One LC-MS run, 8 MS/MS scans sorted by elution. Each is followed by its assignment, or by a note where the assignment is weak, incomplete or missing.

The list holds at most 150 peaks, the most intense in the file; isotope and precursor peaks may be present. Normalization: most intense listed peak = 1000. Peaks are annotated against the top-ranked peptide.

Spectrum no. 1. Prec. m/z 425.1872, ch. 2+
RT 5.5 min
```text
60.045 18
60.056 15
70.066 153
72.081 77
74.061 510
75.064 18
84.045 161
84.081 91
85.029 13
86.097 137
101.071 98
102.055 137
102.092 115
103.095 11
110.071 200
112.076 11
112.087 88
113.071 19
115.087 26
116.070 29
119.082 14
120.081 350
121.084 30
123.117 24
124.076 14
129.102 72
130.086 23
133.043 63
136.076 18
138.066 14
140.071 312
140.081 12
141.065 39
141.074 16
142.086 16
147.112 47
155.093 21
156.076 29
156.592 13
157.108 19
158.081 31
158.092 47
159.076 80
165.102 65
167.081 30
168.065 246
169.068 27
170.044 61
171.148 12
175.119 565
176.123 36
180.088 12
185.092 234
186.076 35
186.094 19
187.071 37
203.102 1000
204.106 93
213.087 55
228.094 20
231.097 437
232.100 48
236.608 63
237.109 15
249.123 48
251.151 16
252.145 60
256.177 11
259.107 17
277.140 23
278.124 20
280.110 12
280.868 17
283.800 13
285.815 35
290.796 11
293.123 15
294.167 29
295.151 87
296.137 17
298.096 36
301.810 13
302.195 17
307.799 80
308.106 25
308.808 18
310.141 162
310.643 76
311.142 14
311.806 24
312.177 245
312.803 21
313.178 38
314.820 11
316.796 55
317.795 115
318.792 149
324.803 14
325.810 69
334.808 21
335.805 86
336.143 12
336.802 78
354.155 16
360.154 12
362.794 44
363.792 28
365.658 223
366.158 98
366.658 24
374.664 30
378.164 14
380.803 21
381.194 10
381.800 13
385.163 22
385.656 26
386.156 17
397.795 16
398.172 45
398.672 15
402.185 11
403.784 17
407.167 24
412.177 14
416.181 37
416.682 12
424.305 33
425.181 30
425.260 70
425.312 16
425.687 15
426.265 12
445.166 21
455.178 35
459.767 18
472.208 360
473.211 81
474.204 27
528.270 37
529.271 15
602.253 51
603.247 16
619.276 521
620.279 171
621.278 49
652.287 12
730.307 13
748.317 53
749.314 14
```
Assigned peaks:
203.102 a2
175.119 y1
619.276 y6
74.061 a1
231.097 b2
365.658 y7-H2O²⁺
620.279 y6 M+1
310.141 y6²⁺
84.045 Imm-E-H2O
102.055 Imm-E
366.158 y7-H2O²⁺ M+1
204.106 a2 M+1
112.087 Imm-R-NH3
310.643 y6²⁺ M+1
213.087 b2-H2O
748.317 y7
602.253 y6-NH3
621.278 y6 M+2
232.100 b2 M+1
158.092 y1-NH3
416.181 precursor-H2O²⁺
176.123 y1 M+1
374.664 y7²⁺
366.658 y7-H2O²⁺ M+2
157.108 y1-H2O
75.064 a1 M+1
60.045 Imm-S
311.142 y6²⁺ M+2
749.314 y7 M+1
730.307 y7-H2O
416.682 precursor-H2O²⁺ M+1
Interpretation: TEGGNSER, 0.70

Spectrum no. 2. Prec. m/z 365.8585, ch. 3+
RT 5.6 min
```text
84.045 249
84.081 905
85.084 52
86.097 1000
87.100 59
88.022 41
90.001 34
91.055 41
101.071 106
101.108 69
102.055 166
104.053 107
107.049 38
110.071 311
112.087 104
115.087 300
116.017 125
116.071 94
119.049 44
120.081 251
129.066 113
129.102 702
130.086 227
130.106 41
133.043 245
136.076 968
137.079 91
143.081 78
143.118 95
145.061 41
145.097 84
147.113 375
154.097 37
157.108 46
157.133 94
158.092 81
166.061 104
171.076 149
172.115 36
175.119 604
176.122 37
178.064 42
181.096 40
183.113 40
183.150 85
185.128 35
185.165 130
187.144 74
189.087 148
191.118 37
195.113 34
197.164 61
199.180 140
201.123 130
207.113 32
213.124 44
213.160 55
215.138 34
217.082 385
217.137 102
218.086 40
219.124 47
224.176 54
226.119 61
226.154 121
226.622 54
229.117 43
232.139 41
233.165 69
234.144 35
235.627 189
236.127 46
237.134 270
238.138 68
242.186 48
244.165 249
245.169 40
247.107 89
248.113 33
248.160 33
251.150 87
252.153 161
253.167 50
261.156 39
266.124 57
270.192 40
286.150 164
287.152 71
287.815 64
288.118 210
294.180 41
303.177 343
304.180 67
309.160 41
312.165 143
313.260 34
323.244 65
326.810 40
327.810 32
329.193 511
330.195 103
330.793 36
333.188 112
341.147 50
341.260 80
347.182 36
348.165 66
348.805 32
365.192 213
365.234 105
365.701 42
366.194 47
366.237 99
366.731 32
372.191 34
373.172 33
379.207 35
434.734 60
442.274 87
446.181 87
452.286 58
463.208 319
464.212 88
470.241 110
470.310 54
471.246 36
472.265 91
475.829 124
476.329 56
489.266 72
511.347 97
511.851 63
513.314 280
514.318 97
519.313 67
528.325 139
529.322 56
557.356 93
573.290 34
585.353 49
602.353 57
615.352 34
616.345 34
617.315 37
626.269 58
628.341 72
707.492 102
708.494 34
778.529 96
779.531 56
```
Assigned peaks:
86.097 Imm-L/I
136.076 Imm-Y
84.081 Imm-K-NH3
175.119 y1
303.177 y2
463.208 y3
84.045 Imm-E-H2O
133.043 Imm-C(cam)
102.055 Imm-E
286.150 y2-NH3
101.071 Imm-Q
112.087 Imm-R-NH3
137.079 Imm-Y M+1
464.212 y3 M+1
446.181 y3-NH3
158.092 y1-NH3
287.152 y2-NH3 M+1
101.108 a1
304.180 y2 M+1
323.244 b3-H2O
87.100 Imm-L/I M+1
626.269 y4
452.286 b4-H2O
224.176 b2-H2O
85.084 Imm-K-NH3 M+1
242.186 b2
157.108 y1-H2O
176.122 y1 M+1
313.260 a3
615.352 b5-H2O
Interpretation: KLVEYC[Carbamidomethyl]QR, 0.99
Elemental formula: C47H78N14O14S; Calculated monoisotopic mass: 1094.5543 Da; Mass error: -0.5 ppm; Residues whose order the peaks leave open: K1-L2, V3-E4

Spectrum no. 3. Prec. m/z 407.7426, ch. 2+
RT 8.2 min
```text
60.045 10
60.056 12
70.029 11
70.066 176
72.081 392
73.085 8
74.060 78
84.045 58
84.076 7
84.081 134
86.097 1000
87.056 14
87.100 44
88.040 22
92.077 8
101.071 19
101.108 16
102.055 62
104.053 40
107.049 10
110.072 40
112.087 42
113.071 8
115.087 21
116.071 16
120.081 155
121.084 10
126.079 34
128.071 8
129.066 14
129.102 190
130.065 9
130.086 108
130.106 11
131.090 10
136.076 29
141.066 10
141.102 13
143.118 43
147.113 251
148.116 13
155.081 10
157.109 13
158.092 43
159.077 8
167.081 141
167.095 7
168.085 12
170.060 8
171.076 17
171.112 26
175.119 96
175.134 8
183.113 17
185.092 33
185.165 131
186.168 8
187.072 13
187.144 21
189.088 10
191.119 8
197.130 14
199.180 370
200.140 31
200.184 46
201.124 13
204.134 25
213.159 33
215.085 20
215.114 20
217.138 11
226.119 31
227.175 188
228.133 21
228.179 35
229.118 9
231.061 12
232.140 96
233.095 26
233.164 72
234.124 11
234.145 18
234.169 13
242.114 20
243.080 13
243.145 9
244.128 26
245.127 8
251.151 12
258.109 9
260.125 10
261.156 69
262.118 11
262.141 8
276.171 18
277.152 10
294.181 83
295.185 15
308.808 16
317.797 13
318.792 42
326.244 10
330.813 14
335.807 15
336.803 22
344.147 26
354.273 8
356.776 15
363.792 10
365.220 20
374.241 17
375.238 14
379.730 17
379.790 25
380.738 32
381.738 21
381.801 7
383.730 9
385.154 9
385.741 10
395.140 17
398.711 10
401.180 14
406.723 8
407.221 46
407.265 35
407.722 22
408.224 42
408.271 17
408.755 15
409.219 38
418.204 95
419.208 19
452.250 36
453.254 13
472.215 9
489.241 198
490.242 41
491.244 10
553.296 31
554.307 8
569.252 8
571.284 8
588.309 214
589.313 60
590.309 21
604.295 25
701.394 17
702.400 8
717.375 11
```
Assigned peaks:
86.097 Imm-L/I
72.081 Imm-V
199.180 a2
588.309 y6
489.241 y5
227.175 b2
185.165 internal LV-CO
175.119 y1
232.140 y2
418.204 y4
102.055 Imm-E
589.313 y6 M+1
84.045 Imm-E-H2O
200.184 a2 M+1
87.100 Imm-L/I M+1
143.118 internal VA-CO
158.092 y1-NH3
112.087 Imm-R-NH3
490.242 y5 M+1
228.179 b2 M+1
213.159 internal LV
171.112 internal VA
228.133 internal VAG
215.114 y2-NH3
419.208 y4 M+1
101.071 internal AG-CO
701.394 y7
401.180 y4-NH3
129.066 internal AG
187.072 internal GE
157.109 y1-H2O
491.244 y5 M+2
326.244 b3
472.215 y5-NH3
258.109 internal AGE
702.400 y7 M+1
159.077 internal GE-CO
186.168 internal LV-CO M+1
571.284 y6-NH3
245.127 y5²⁺
73.085 Imm-V M+1
Interpretation: LLVAGEGR, 0.99
Elemental formula: C35H63N11O11; Calculated monoisotopic mass: 813.4709 Da; Mass error: -0.3 ppm; Residues whose order the peaks leave open: G5-E6

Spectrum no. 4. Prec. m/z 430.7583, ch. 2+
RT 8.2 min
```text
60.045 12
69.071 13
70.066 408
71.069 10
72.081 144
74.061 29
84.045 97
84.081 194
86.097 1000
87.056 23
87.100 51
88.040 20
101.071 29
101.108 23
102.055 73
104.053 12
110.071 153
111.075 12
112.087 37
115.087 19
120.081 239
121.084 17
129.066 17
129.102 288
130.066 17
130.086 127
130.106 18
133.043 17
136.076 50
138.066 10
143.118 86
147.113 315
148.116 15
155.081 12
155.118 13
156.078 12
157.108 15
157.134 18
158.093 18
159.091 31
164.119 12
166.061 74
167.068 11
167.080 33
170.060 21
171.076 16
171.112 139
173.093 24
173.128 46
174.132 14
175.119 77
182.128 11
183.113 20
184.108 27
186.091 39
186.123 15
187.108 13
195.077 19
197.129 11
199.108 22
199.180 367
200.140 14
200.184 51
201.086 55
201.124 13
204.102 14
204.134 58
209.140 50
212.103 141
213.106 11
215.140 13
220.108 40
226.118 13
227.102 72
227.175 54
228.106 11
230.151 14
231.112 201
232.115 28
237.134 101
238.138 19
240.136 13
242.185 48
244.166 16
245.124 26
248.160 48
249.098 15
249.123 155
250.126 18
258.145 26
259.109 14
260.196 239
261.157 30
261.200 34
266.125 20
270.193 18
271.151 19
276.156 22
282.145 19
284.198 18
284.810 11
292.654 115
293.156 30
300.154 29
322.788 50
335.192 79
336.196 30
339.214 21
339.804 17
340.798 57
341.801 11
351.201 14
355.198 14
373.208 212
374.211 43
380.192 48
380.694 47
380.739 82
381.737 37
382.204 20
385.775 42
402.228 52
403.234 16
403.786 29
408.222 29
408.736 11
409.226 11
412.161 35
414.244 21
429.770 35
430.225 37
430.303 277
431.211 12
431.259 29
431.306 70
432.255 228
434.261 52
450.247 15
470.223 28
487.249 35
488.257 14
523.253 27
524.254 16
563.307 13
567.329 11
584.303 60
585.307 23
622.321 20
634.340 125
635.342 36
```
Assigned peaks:
86.097 Imm-L/I
199.180 a2
147.113 y1
129.102 y1-H2O
84.081 Imm-K-NH3
72.081 Imm-V
130.086 y1-NH3
634.340 y6
84.045 Imm-E-H2O
102.055 Imm-E
227.175 b2
87.100 Imm-L/I M+1
200.184 a2 M+1
635.342 y6 M+1
74.061 Imm-T
258.145 y2-H2O
101.108 Imm-K
276.156 y2
130.106 y1-H2O M+1
148.116 y1 M+1
563.307 y5
60.045 Imm-S
Interpretation: LLASVTEK, 0.80

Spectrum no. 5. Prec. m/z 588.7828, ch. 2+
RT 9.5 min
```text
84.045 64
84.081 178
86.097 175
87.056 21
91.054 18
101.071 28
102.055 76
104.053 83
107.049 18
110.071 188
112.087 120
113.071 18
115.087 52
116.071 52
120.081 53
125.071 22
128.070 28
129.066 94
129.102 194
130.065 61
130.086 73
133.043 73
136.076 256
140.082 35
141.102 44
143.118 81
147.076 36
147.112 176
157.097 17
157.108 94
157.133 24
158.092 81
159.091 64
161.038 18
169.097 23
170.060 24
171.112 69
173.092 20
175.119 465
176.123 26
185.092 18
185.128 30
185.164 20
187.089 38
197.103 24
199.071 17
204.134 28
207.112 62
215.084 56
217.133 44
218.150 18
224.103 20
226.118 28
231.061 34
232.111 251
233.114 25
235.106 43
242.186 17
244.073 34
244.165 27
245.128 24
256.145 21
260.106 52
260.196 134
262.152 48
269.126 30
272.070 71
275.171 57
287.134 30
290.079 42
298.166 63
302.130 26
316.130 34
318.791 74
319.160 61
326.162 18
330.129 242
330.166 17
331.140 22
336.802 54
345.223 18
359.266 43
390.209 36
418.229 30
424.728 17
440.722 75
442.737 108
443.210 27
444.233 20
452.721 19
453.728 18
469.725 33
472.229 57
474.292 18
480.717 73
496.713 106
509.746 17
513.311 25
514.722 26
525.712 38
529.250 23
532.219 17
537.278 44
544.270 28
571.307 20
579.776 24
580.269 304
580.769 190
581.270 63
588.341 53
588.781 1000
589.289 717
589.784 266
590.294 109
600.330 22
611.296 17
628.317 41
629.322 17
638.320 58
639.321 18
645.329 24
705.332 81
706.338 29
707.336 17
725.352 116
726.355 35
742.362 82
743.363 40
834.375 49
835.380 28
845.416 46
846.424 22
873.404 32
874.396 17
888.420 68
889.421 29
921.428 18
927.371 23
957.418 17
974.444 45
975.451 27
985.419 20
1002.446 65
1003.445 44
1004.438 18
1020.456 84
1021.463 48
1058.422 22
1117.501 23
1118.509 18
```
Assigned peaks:
588.781 precursor²⁺
589.289 precursor²⁺ M+1
175.119 y1
580.269 precursor-NH3²⁺
580.769 precursor-NH3²⁺ M+1
112.087 Imm-R-NH3
157.108 y1-H2O
1020.456 y8
104.053 Imm-M
742.362 b6
705.332 y6
158.092 y1-NH3
102.055 Imm-E
1002.446 b8
84.045 Imm-E-H2O
159.091 Imm-W
581.270 precursor-NH3²⁺ M+2
472.229 b3
834.375 y7
1021.463 y8 M+1
974.444 a8
1003.445 b8 M+1
628.317 b5
743.363 b6 M+1
873.404 b7
287.134 y2-NH3
706.338 y6 M+1
835.380 y7 M+1
975.451 a8 M+1
176.123 y1 M+1
579.776 precursor-H2O²⁺
529.250 b4
87.056 Imm-N
444.233 a3
985.419 b8-NH3
326.162 b2-NH3
532.219 y4-NH3
611.296 b5-NH3
707.336 y6 M+2
629.322 b5 M+1
Interpretation: RWEGVNMER, 0.99
Elemental formula: C49H77N17O15S; Calculated monoisotopic mass: 1175.5506 Da; Mass error: +0.4 ppm; Residues whose order the peaks leave open: none

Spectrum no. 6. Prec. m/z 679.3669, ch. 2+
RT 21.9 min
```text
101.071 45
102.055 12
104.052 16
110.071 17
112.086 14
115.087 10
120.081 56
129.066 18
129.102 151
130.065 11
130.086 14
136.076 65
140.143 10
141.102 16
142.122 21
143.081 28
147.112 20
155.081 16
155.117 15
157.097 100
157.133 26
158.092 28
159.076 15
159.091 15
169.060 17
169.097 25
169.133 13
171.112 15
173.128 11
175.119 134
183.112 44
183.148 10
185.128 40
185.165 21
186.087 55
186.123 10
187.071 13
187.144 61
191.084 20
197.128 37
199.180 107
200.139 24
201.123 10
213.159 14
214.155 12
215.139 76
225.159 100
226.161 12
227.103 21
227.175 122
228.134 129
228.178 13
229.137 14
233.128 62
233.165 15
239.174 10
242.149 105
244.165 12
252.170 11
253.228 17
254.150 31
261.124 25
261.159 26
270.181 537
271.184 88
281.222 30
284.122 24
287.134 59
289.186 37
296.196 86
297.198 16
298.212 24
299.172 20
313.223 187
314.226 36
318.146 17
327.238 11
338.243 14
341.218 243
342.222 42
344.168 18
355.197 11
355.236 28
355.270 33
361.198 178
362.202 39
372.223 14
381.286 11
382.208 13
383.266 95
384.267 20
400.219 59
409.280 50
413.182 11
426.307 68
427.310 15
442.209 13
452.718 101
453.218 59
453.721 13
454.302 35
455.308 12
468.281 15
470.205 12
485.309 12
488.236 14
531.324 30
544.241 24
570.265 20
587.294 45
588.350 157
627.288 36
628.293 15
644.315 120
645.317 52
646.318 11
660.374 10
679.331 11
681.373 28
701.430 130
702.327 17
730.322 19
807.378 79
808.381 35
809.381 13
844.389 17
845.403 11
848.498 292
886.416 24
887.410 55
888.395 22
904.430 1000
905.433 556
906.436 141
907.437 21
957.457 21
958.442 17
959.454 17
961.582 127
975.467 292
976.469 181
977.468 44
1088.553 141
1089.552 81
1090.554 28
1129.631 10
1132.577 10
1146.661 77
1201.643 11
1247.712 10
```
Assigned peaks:
904.430 y7
905.433 y7 M+1
270.181 b3
975.467 y8
976.469 y8 M+1
361.198 y2
129.102 a2
906.436 y7 M+2
1088.553 y9
175.119 y1
227.175 internal IL
644.315 y5
199.180 internal IL-CO
452.718 y7²⁺
157.097 b2
383.266 b4
271.184 b3 M+1
1089.552 y9 M+1
807.378 y6
426.307 a5
136.076 Imm-Y
233.128 internal PY-CO
453.218 y7²⁺ M+1
887.410 y7-NH3
645.317 y5 M+1
587.294 y4
977.468 y8 M+2
185.128 internal LA
362.202 y2 M+1
627.288 y5-NH3
454.302 b5
808.381 y6 M+1
355.270 a4
158.092 y1-NH3
1090.554 y9 M+2
157.133 internal LA-CO
169.097 internal AP
261.124 internal PY
298.212 internal ILA
544.241 internal PYGPE
886.416 y7-H2O
284.122 internal GPE
907.437 y7 M+3
185.165 internal VI-CO
227.103 internal PE
957.457 y8-H2O
384.267 b4 M+1
570.265 y4-NH3
730.322 internal PYGPEW
344.168 y2-NH3
958.442 y8-NH3
959.454 y8-NH3 M+1
318.146 internal PYG
155.081 internal GP
141.102 internal AP-CO
159.091 Imm-W
427.310 a5 M+1
628.293 y5-NH3 M+1
213.159 internal VI
488.236 y8²⁺
112.086 Imm-R-NH3
453.721 y7²⁺ M+2
809.381 y6 M+2
228.178 internal IL M+1
102.055 Imm-E
455.308 b5 M+1
470.205 internal GPEW
646.318 y5 M+2
413.182 internal PEW
1201.643 y10
252.170 b3-H2O
Interpretation: GVILAPYGPEWR, 0.99
Elemental formula: C65H96N16O16; Calculated monoisotopic mass: 1356.7190 Da; Mass error: +0.2 ppm; Residues whose order the peaks leave open: G1-V2, P9-E10

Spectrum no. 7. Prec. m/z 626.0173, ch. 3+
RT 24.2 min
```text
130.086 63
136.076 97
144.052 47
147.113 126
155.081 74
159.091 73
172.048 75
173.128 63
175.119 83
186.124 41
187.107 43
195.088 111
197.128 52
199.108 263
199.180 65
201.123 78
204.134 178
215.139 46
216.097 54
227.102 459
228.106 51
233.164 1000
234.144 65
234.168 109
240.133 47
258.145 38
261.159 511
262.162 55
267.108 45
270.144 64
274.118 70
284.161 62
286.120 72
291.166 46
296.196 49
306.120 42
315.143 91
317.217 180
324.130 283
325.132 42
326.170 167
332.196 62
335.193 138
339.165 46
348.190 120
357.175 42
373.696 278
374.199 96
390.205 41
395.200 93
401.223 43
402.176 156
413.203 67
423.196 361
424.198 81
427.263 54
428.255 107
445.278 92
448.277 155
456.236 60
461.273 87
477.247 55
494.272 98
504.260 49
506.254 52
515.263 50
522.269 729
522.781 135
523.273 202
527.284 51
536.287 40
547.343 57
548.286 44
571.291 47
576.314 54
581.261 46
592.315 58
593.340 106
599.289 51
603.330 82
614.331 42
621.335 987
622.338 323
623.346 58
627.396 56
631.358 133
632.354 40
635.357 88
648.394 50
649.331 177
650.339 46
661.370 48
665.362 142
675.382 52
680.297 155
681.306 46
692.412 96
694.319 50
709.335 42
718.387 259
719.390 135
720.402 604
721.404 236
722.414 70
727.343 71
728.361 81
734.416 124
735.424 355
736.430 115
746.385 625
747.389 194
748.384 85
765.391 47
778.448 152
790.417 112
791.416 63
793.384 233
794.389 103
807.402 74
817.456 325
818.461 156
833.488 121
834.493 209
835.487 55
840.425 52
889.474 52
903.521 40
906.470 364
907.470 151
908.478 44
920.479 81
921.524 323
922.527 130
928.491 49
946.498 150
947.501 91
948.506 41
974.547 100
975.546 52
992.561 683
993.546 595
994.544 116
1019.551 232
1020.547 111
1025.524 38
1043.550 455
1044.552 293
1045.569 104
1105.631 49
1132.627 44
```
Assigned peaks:
621.335 b6
522.269 b5
720.402 b7
1043.550 y9
423.196 b4
817.456 y7
622.338 b6 M+1
1044.552 y9 M+1
324.130 b3
718.387 y6
721.404 b7 M+1
523.273 b5 M+1
317.217 y3
204.134 y2
326.170 internal PEV
402.176 internal SWQ
818.461 y7 M+1
946.498 y8
719.390 y6 M+1
631.358 y5
147.113 y1
833.488 b8
195.088 b2
593.340 a6
494.272 a5
692.412 a7
445.278 y4
947.501 y8 M+1
603.330 b6-H2O
424.198 b4 M+1
159.091 Imm-W
727.343 internal PEVSWQ
722.414 b7 M+2
413.203 internal PEVS
130.086 y1-NH3
623.346 b6 M+2
427.263 y4-H2O
515.263 internal SWQL
504.260 b5-H2O
928.491 y8-H2O
187.107 y2-NH3
306.120 b3-H2O
325.132 b3 M+1
614.331 y5-NH3
186.124 y2-H2O
948.506 y8 M+2
Interpretation: GHEVVVVIPEVSWQLGK, 0.99
Elemental formula: C87H138N22O24; Calculated monoisotopic mass: 1875.0254 Da; Mass error: +2.5 ppm; Residues whose order the peaks leave open: G1-H2
Likely co-fragmented peptide: VGEGEHAILLLPGMLGSGK/3 at m/z 626.68, with y3 291.166, y4 348.190, y5 461.273, y6 592.315, y7 649.331, b7 680.297, y8 746.385, b8 793.384, b9 906.470, b10 1019.551, b11 1132.627

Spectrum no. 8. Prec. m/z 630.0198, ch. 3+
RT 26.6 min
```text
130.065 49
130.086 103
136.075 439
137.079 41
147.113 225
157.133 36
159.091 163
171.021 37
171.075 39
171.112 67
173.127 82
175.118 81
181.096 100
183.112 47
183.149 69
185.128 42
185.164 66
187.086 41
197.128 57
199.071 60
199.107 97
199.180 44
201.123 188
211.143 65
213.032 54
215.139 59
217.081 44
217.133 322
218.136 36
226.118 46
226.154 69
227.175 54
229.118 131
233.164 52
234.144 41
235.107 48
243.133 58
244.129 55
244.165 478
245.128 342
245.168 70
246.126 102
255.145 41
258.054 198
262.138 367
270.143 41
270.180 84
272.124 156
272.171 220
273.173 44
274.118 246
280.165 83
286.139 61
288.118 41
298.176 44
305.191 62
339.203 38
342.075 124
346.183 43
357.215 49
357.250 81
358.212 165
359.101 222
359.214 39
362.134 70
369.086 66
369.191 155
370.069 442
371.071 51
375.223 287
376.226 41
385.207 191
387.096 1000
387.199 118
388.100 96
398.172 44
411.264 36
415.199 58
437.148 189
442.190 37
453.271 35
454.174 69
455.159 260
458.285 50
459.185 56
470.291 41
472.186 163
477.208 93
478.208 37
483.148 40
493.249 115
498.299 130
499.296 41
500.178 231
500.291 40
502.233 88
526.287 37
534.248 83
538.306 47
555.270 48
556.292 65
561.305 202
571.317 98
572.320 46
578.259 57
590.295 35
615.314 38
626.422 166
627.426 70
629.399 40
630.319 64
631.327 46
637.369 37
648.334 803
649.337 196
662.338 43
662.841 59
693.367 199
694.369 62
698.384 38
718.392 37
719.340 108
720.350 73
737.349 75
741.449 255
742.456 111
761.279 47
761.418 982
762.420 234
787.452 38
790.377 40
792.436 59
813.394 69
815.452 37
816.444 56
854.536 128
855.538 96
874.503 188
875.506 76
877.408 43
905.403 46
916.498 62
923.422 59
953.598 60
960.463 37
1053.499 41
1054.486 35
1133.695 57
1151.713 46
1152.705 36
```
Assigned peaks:
244.165 y2
136.075 Imm-Y
741.449 y7
147.113 y1
626.422 y6
854.536 y8
742.456 y7 M+1
719.340 b6-H2O
130.086 y1-NH3
855.538 y8 M+1
357.250 y3
737.349 b6
362.134 b3-H2O
245.168 y2 M+1
627.426 y6 M+1
226.154 y2-H2O
199.071 b2-H2O
953.598 y9
1133.695 y11-H2O
459.185 b4-H2O
217.081 b2
137.079 Imm-Y M+1
Interpretation: ESYPFLPTVIDGVLLPK, 0.99
Elemental formula: C91H142N18O25; Calculated monoisotopic mass: 1887.0394 Da; Mass error: -0.9 ppm; Residues whose order the peaks leave open: E1-S2, Y3-L6, P7-T8, G12-L14

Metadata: The sample was taken from Mus musculus. Liver homogenized in phase-transfer surfactant, reduced (TCEP), alkylated (iodoacetamide), digested with trypsin and Lys-C, StageTip C18 desalted; optional light/heavy dimethyl labelling; nanoLC (EASY-nLC 1000, C18) with Q Exactive MS/MS. Sample details: strain: C57BL/6; material: liver; health: healthy adult male; extract: tryptic and Lys-C peptides. Digestion was done with trypsin. Note that the instrument was Q Exactive.